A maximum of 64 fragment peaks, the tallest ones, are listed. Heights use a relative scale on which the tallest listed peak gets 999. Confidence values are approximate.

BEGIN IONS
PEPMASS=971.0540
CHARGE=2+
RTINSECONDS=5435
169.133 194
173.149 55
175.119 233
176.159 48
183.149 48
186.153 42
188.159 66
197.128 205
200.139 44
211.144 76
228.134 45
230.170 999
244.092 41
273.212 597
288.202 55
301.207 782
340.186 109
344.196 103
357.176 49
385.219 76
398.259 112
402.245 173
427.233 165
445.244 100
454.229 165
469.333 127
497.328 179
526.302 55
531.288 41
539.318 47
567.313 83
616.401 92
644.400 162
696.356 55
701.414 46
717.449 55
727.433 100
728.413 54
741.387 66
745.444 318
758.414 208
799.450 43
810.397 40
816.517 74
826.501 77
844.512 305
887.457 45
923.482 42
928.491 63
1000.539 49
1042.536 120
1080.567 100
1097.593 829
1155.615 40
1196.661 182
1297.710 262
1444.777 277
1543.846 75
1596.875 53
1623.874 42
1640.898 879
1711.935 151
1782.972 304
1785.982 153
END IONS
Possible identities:
1. (tmt)-APVFTVPLENIENLR: firm, 99%
PTMs: a TMT 6/10/11-plex tag on the N-terminus; Chemical formula: C86[13C]4H146N21[15N]O25; Error: +0.0 ppm; Observed mass: 1940.093 Da
Matched peaks: 175.119 is y1 | 288.202 is y2 | 402.245 is y3 | 531.288 is y4 | 758.414 is y6 | 887.457 is y7 | 1000.539 is y8 | 1097.593 is y9 | 1196.661 is y10 | 1444.777 is y12 | 1543.846 is y13 | 1640.898 is y14 | 301.207 is b1 | 398.259 is b2 | 497.328 is b3 | 644.400 is b4 | 745.444 is b5 | 844.512 is b6 | 385.219 is y3-NH3 | 741.387 is y6-NH3 | 1080.567 is y9-NH3 | 1623.874 is y14-NH3 | 727.433 is b5-H2O | 826.501 is b6-H2O | 273.212 is a1 | 469.333 is a3 | 616.401 is a4 | 717.449 is a5 | 816.517 is a6 | 169.133 is int. PV-CO | 183.149 is int. PL-CO | 197.128 is int. PV | 200.139 is int. NI-CO | 211.144 is int. PL | 228.134 is int. NI | 244.092 is int. EN | 340.186 is int. PLE | 344.196 is int. PVF | 357.176 is int. LEN | 445.244 is int. PVFT | 454.229 is int. PLEN | 567.313 is int. PLENI | 696.356 is int. PLENIE | 230.170 is whole tag

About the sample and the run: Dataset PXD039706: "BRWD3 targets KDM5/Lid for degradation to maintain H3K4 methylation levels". The sample derives from Drosophila melanogaster. Sample conditions: material: embryos; time: 18-24 h after egg laying; extract: anti-HA immunoprecipitation; mixed conditions: BRWD3-HA IP and Oregon-R control IP, 3 replicates each. The proteins had been digested by trypsin. Acquisition: HCD on Orbitrap Fusion.